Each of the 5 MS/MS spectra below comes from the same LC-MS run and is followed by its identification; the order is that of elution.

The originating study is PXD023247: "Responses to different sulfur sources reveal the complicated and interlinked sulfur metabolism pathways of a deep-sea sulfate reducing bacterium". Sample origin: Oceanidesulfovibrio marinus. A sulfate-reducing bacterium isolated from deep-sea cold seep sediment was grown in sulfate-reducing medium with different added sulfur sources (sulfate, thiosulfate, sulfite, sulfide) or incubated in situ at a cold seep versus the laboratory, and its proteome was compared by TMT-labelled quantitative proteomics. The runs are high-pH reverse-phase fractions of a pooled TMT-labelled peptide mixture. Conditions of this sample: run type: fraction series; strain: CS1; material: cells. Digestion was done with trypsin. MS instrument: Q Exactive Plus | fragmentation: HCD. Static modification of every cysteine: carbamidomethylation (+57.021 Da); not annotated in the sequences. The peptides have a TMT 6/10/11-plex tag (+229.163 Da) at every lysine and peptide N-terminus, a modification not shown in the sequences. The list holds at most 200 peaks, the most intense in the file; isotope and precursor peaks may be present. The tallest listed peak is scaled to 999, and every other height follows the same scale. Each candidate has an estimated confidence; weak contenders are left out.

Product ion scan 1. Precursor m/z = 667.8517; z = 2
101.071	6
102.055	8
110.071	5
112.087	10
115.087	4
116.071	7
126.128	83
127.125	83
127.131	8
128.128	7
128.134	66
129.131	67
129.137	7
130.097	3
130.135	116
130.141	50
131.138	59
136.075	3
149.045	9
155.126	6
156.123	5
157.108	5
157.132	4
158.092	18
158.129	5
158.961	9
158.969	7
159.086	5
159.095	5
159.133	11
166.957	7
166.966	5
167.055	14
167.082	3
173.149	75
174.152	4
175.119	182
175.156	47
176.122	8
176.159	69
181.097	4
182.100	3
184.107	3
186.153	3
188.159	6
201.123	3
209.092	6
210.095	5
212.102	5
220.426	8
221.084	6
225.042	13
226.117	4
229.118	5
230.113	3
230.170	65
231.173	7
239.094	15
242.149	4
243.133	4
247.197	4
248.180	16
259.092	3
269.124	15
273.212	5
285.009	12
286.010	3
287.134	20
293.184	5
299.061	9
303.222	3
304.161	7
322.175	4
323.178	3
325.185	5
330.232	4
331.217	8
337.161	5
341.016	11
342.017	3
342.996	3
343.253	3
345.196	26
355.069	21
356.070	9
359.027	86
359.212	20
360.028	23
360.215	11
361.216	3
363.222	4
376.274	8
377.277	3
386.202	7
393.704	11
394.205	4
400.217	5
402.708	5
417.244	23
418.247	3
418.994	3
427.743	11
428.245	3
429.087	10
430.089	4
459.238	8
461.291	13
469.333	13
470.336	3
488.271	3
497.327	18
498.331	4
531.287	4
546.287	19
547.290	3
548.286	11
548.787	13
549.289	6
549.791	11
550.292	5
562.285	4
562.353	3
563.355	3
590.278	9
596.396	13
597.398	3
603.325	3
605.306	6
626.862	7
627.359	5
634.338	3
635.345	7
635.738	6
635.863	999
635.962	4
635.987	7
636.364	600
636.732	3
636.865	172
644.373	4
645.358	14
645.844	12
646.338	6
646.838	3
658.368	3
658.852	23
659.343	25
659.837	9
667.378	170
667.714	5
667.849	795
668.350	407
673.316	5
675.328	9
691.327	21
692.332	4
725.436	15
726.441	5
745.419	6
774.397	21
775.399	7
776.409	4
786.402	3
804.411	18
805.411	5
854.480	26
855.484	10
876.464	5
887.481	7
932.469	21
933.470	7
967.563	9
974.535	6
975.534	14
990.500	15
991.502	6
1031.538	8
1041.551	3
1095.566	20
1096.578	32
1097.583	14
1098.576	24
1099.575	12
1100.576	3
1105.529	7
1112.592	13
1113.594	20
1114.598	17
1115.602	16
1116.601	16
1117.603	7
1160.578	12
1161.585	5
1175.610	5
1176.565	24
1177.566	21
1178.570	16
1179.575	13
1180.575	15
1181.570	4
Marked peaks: 175.119 = y1 +R; 304.161 = y2 +E; 531.287 = y4 +QV; 644.373 = y5 +I; 745.419 = y6 +T; 876.464 = y7 +M; 990.500 = y8 +N; 345.196 = b1 +D; 459.238 = b2 +N; 590.278 = b3 +M; 691.327 = b4 +T; 804.411 = b5 +I; 932.469 = b6 +Q; 1031.538 = b7 +V; 1160.578 = b8 +E; 157.108 = y1-H2O; 158.092 = y1-NH3; 287.134 = y2-NH3; 386.202 = y3-NH3; 673.316 = b4-H2O; 786.402 = b5-H2O; 562.285 = a3; 667.849 = prec²⁺; 101.071 = immonium Q; 102.055 = immonium E; 112.087 = immonium R-NH3; 230.170 = tag ion; 126.128 = tag reporter; 127.125 = tag reporter; 127.131 = tag reporter; 128.128 = tag reporter; 128.134 = tag reporter; 129.131 = tag reporter; 129.137 = tag reporter; 130.135 = tag reporter; 130.141 = tag reporter; 131.138 = tag reporter; 176.122 = y1 isotope; 231.173 = tag ion isotope; 668.350 = prec²⁺ isotope; 692.332 = b4 isotope; 805.411 = b5 isotope; 933.470 = b6 isotope; 991.502 = y8 isotope; 1161.585 = b8 isotope
Best match: DNMTIQVER - 0.99
Chemical formula: C52[13C]4H96N15[15N]O19S

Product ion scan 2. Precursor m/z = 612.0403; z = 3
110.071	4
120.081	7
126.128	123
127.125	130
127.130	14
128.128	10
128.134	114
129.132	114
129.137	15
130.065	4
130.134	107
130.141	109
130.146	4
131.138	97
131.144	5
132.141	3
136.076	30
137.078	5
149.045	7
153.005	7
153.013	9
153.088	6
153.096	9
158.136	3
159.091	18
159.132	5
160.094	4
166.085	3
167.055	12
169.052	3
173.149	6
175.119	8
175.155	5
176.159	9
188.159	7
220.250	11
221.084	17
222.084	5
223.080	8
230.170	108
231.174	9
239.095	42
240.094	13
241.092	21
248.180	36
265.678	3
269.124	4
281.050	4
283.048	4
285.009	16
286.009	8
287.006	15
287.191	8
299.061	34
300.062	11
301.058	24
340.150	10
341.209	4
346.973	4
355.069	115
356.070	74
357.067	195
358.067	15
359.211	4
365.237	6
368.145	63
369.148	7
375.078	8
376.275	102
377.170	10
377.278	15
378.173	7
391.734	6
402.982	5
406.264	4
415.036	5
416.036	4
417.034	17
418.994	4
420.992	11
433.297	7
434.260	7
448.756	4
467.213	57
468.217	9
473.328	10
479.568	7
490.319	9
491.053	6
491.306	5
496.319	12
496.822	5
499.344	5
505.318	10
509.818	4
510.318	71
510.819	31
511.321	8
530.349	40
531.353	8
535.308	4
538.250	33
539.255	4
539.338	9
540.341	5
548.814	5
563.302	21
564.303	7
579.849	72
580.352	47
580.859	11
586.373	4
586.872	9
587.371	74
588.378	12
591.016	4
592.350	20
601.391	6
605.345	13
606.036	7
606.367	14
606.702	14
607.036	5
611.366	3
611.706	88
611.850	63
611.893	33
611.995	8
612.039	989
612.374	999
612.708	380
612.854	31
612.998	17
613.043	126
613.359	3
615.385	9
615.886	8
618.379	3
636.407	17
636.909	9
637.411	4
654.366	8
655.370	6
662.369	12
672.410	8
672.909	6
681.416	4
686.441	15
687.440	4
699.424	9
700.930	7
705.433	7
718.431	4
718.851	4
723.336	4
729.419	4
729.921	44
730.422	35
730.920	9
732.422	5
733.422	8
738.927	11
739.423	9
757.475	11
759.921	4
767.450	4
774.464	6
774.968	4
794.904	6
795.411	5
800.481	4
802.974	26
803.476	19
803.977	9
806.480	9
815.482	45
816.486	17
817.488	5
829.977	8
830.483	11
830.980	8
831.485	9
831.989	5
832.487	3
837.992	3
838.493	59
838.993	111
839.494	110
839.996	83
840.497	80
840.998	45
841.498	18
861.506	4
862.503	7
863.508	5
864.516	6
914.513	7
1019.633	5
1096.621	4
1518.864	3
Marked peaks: 376.275 = y1 +K; 491.306 = y2 +D; 605.345 = y3 +N; 718.431 = y4 +L; 815.482 = y5 +P; 586.872 = y6²⁺ +K; 636.407 = y7²⁺ +V; 700.930 = y8²⁺ +E; 774.464 = y9²⁺ +F; 287.191 = b1 +G; 434.260 = b2 +F; 563.302 = b3 +E; 662.369 = b4 +V; 1019.633 = b5 +K; 510.318 = b5²⁺; 615.385 = b7²⁺ +PL; 672.410 = b8²⁺ +N; 729.921 = b9²⁺ +D; 406.264 = a2; 535.308 = a3; 606.036 = prec-H2O³⁺; 606.367 = prec-NH3³⁺; 612.039 = prec³⁺; 586.373 = internal-EVK; 120.081 = immonium F; 230.170 = tag ion; 126.128 = tag reporter; 127.125 = tag reporter; 127.130 = tag reporter; 128.128 = tag reporter; 128.134 = tag reporter; 129.132 = tag reporter; 129.137 = tag reporter; 130.134 = tag reporter; 130.141 = tag reporter; 130.146 = tag reporter; 131.138 = tag reporter; 131.144 = tag reporter; 132.141 = tag reporter isotope; 231.174 = tag ion isotope; 377.278 = y1 isotope; 510.819 = b5²⁺ isotope; 511.321 = b5²⁺ 2nd isotope; 564.303 = b3 isotope; 606.702 = prec-NH3³⁺ isotope; 607.036 = prec-NH3³⁺ 2nd isotope; 612.374 = prec³⁺ isotope; 612.708 = prec³⁺ 2nd isotope; 613.043 = prec³⁺ 3rd isotope; 615.886 = b7²⁺ isotope; 636.909 = y7²⁺ isotope; 637.411 = y7²⁺ 2nd isotope; 672.909 = b8²⁺ isotope; 730.422 = b9²⁺ isotope; 730.920 = b9²⁺ 2nd isotope; 774.968 = y9²⁺ isotope; 816.486 = y5 isotope; 817.488 = y5 2nd isotope
Best match: GFEVKPLNDK - 0.99
Chemical formula: C76[13C]12H143N16[15N]3O22

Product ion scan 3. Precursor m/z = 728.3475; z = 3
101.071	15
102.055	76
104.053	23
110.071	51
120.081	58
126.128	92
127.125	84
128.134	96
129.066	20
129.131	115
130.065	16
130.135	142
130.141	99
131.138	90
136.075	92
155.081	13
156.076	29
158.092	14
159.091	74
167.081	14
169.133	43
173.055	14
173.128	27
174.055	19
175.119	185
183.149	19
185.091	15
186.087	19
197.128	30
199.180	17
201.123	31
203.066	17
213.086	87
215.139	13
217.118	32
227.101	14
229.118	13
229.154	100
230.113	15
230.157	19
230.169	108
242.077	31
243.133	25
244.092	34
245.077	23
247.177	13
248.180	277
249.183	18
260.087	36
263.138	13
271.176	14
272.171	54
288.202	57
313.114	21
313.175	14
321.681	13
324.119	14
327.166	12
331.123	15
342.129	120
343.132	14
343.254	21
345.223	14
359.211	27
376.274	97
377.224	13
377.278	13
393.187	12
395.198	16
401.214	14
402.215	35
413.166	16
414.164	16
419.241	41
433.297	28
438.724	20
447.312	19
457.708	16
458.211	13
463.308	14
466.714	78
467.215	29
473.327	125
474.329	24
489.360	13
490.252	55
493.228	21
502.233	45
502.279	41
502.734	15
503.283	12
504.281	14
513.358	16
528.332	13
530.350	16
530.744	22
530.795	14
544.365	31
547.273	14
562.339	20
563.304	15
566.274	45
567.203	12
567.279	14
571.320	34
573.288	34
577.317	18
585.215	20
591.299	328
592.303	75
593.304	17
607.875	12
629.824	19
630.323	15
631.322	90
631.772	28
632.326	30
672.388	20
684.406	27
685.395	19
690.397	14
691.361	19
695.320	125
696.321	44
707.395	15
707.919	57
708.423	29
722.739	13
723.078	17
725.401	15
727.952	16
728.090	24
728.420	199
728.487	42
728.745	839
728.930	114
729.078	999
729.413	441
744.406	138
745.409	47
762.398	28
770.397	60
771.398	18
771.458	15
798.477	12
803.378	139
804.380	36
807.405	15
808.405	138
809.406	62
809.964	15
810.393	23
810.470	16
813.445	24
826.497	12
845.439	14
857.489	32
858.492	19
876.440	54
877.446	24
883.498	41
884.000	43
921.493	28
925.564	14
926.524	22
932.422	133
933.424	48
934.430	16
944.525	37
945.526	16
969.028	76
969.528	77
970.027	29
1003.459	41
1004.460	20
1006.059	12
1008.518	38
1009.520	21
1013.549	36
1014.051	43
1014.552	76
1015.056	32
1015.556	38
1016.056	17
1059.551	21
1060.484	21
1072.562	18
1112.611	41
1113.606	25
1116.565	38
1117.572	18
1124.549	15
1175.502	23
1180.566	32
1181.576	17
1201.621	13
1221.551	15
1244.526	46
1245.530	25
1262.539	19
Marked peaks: 175.119 = y1 +R; 288.202 = y2 +L; 419.241 = y3 +M; 566.274 = y4 +M[+15.9949]; 695.320 = y5 +E; 808.405 = y6 +L; 921.493 = y7 +L; 1008.518 = y8 +S; 1180.566 = y10 +GD; 359.211 = b1 +E; 490.252 = b2 +M; 591.299 = b3 +T; 803.378 = b5 +PD; 932.422 = b6 +E; 1003.459 = b7 +A; 1060.484 = b8 +G; 1175.502 = b9 +D; 1262.539 = b10 +S; 158.092 = y1-NH3; 271.176 = y2-NH3; 402.215 = y3-NH3; 502.279 = y4-CH4SO; 631.322 = y5-CH4SO; 744.406 = y6-CH4SO; 857.489 = y7-CH4SO; 944.525 = y8-CH4SO; 1059.551 = y9-CH4SO; 1116.565 = y10-CH4SO; 573.288 = b3-H2O; 1244.526 = b10-H2O; 563.304 = a3; 242.077 = internal-GDS-H2O; 244.092 = internal-AGD; 260.087 = internal-GDS; 324.119 = internal-PDE-H2O; 331.123 = internal-AGDS; 342.129 = internal-PDE; 413.166 = internal-PDEA; 585.215 = internal-PDEAGD; 102.055 = immonium E; 104.053 = immonium M; 230.169 = tag ion; 126.128 = tag reporter; 127.125 = tag reporter; 128.134 = tag reporter; 129.131 = tag reporter; 130.135 = tag reporter; 130.141 = tag reporter; 131.138 = tag reporter; 343.132 = internal-PDE isotope; 503.283 = y4-CH4SO isotope; 567.279 = y4 isotope; 592.303 = b3 isotope; 593.304 = b3 2nd isotope; 632.326 = y5-CH4SO isotope; 696.321 = y5 isotope; 745.409 = y6-CH4SO isotope; 804.380 = b5 isotope; 809.406 = y6 isotope; 858.492 = y7-CH4SO isotope; 933.424 = b6 isotope; 934.430 = b6 2nd isotope; 945.526 = y8-CH4SO isotope; 1004.460 = b7 isotope; 1009.520 = y8 isotope; 1117.572 = y10-CH4SO isotope; 1181.576 = y10 isotope; 1245.530 = b10-H2O isotope
Best match: EMTPDEAGDSLLEM[+15.9949]MLR - 0.95
Chemical formula: C87[13C]4H152N21[15N]O33S3
Likely also present: SPYNANPVWLELGLEPR, 3+, precursor 728.73. Ions: 272.171 = y2; 401.214 = y3; 571.320 = y5; 577.317 = b3; 684.406 = y6; 691.361 = b4; 762.398 = b5; 813.445 = y7; 876.440 = b6; 926.524 = y8; 1072.562 = b8; 1112.611 = y9

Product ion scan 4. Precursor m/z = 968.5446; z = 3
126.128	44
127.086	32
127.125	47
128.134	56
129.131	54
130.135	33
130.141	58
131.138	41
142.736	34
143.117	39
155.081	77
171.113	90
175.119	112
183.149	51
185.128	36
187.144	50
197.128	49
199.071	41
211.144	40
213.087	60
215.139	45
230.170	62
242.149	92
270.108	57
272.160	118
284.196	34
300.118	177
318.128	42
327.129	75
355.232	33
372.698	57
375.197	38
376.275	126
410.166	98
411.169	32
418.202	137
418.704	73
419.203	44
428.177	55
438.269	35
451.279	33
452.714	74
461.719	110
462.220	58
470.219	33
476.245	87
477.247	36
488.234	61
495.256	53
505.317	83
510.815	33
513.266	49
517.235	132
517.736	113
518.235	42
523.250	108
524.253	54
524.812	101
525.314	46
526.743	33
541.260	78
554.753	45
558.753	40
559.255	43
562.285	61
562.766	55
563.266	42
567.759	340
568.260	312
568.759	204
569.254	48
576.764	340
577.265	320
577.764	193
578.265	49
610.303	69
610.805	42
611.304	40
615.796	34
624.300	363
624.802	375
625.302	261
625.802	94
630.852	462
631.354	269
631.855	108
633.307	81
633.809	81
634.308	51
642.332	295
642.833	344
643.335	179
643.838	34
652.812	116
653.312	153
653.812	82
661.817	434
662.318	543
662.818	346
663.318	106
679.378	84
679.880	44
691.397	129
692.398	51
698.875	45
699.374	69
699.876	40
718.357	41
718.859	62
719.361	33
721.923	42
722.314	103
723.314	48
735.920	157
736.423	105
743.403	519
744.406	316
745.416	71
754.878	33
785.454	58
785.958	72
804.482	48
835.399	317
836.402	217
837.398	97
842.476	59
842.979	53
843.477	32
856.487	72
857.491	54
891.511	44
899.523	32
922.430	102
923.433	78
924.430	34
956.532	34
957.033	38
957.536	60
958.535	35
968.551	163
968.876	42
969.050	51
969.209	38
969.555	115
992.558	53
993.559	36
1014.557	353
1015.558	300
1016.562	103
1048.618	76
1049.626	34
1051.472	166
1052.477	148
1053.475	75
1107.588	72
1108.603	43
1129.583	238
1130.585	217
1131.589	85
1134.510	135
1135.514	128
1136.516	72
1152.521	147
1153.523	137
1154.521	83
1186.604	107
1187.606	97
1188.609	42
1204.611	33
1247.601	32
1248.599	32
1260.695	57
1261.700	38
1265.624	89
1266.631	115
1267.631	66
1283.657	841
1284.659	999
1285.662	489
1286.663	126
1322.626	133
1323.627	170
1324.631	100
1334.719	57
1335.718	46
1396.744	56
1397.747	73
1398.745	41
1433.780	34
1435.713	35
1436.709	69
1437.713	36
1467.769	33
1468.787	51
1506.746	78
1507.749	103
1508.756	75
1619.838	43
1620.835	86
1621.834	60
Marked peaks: 376.275 = y1 +K; 505.317 = y2 +E; 691.397 = y3 +W; 804.482 = y4 +L; 891.511 = y5 +S; 992.558 = y6 +T; 1107.588 = y7 +D; 1334.719 = y9 +NL; 1433.780 = y10 +V; 451.279 = b5²⁺; 1048.618 = b6 +F; 524.812 = b6²⁺; 1260.695 = b8 +PD; 630.852 = b8²⁺; 679.378 = b9²⁺ +P; 735.920 = b10²⁺ +I; 785.454 = b11²⁺ +V; 842.476 = b12²⁺ +N; 956.532 = b14²⁺ +LD; 230.170 = tag ion; 126.128 = tag reporter; 127.125 = tag reporter; 128.134 = tag reporter; 129.131 = tag reporter; 130.135 = tag reporter; 130.141 = tag reporter; 131.138 = tag reporter; 525.314 = b6²⁺ isotope; 631.354 = b8²⁺ isotope; 631.855 = b8²⁺ 2nd isotope; 679.880 = b9²⁺ isotope; 692.398 = y3 isotope; 736.423 = b10²⁺ isotope; 785.958 = b11²⁺ isotope; 842.979 = b12²⁺ isotope; 843.477 = b12²⁺ 2nd isotope; 957.033 = b14²⁺ isotope; 957.536 = b14²⁺ 2nd isotope; 993.559 = y6 isotope; 1049.626 = b6 isotope; 1261.700 = b8 isotope; 1335.718 = y9 isotope
Best match: KEGGAFPDPIVNLDTSLWEK - 0.90
Chemical formula: C125[13C]12H214N27[15N]3O38

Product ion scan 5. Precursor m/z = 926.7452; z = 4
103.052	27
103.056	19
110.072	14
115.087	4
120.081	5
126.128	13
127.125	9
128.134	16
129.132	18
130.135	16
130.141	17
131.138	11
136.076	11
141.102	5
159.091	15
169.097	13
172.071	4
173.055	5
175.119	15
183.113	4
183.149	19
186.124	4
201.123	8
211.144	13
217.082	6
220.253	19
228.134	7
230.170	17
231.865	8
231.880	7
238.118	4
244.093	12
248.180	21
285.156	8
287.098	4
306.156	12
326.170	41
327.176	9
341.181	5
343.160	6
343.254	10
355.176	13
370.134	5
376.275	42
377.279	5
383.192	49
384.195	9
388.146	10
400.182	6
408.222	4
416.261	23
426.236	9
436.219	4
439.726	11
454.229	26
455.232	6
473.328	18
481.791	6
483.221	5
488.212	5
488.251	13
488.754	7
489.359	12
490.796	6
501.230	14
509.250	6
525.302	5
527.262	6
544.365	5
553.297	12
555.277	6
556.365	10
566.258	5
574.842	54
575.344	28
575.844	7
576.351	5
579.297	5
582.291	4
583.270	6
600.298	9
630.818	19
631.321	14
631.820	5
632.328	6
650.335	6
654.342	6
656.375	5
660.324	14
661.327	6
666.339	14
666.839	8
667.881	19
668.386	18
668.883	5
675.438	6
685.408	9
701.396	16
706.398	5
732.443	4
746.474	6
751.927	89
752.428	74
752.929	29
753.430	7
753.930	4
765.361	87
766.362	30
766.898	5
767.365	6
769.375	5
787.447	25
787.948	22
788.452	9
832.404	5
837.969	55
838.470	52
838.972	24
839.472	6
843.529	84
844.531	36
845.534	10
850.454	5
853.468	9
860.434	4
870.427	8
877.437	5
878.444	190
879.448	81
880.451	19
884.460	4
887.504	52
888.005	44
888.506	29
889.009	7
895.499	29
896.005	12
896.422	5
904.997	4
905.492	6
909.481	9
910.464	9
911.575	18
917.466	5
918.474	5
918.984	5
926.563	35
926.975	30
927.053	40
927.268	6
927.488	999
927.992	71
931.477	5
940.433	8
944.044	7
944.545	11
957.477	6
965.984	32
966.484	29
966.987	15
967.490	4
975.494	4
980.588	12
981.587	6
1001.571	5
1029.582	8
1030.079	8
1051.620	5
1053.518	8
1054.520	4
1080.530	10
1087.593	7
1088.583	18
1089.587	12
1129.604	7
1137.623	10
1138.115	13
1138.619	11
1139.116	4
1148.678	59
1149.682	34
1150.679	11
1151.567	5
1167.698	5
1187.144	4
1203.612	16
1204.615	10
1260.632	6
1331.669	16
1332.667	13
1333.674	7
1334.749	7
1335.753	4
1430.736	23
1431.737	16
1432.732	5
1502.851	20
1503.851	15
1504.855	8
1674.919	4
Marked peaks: 376.275 = y1 +K; 489.359 = y2 +L; 675.438 = y3 +W; 746.474 = y4 +A; 843.529 = y5 +P; 980.588 = y6 +H; 490.796 = y6²⁺; 1051.620 = y7 +A; 1148.678 = y8 +P; 574.842 = y8²⁺; 1334.749 = y9 +W; 667.881 = y9²⁺; 1502.851 = y11 +PA; 751.927 = y11²⁺; 787.447 = y12²⁺ +A; 525.302 = y12³⁺; 1674.919 = y13 +T; 837.969 = y13²⁺; 887.504 = y14²⁺ +V; 944.044 = y15²⁺ +L; 1029.582 = y17²⁺ +GN; 1137.623 = y19²⁺ +TD; 1187.144 = y20²⁺ +V; 579.297 = b3 +GEY; 650.335 = b4 +A; 765.361 = b5 +D; 878.444 = b6 +I; 975.494 = b7 +P; 1088.583 = b8 +I; 1203.612 = b9 +D; 1260.632 = b10 +G; 1331.669 = b11 +A; 1430.736 = b12 +V; 860.434 = b6-H2O; 850.454 = a6; 141.102 = internal-AP-CO; 169.097 = internal-AP; 172.071 = internal-GN; 173.055 = internal-DG; 183.113 = internal-VT-H2O; 183.149 = internal-IP-CO; 201.123 = internal-VT; 211.144 = internal-IP; 217.082 = internal-TD; 228.134 = internal-NL; 244.093 = internal-DGA; 285.156 = internal-GNL; 287.098 = internal-DGN; 306.156 = internal-PAH; 326.170 = internal-DIP; 341.181 = internal-TAPA; 343.160 = internal-DGAV; 355.176 = internal-PAW; 383.192 = internal-PIDG; 388.146 = internal-TDGN; 400.182 = internal-DGNL; 454.229 = internal-PIDGA; 553.297 = internal-PIDGAV; 660.324 = internal-PAWPAH; 110.072 = immonium H; 136.076 = immonium Y; 159.091 = immonium W; 230.170 = tag ion; 126.128 = tag reporter; 127.125 = tag reporter; 128.134 = tag reporter; 129.132 = tag reporter; 130.135 = tag reporter; 130.141 = tag reporter; 131.138 = tag reporter; 327.176 = internal-DIP isotope; 377.279 = y1 isotope; 384.195 = internal-PIDG isotope; 455.232 = internal-PIDGA isotope; 575.344 = y8²⁺ isotope; 575.844 = y8²⁺ 2nd isotope; 576.351 = y8²⁺ 3rd isotope; 661.327 = internal-PAWPAH isotope; 668.386 = y9²⁺ isotope; 668.883 = y9²⁺ 2nd isotope; 752.428 = y11²⁺ isotope; 752.929 = y11²⁺ 2nd isotope; 753.430 = y11²⁺ 3rd isotope; 766.362 = b5 isotope; 767.365 = b5 2nd isotope; 787.948 = y12²⁺ isotope; 788.452 = y12²⁺ 2nd isotope; 838.470 = y13²⁺ isotope; 838.972 = y13²⁺ 2nd isotope; 839.472 = y13²⁺ 3rd isotope; 844.531 = y5 isotope; 845.534 = y5 2nd isotope; 879.448 = b6 isotope; 880.451 = b6 2nd isotope; 888.005 = y14²⁺ isotope; 888.506 = y14²⁺ 2nd isotope; 889.009 = y14²⁺ 3rd isotope; 944.545 = y15²⁺ isotope; 981.587 = y6 isotope; 1030.079 = y17²⁺ isotope; 1089.587 = b8 isotope; 1149.682 = y8 isotope; 1150.679 = y8 2nd isotope; 1204.615 = b9 isotope; 1332.667 = b11 isotope; 1333.674 = b11 2nd isotope; 1335.753 = y9 isotope; 1431.737 = b12 isotope; 1432.732 = b12 2nd isotope; 1503.851 = y11 isotope; 1504.855 = y11 2nd isotope
Best match: GEYADIPIDGAVTDGNLVTAPAWPAHPAWLK - 0.99
Chemical formula: C166[13C]8H261N39[15N]2O48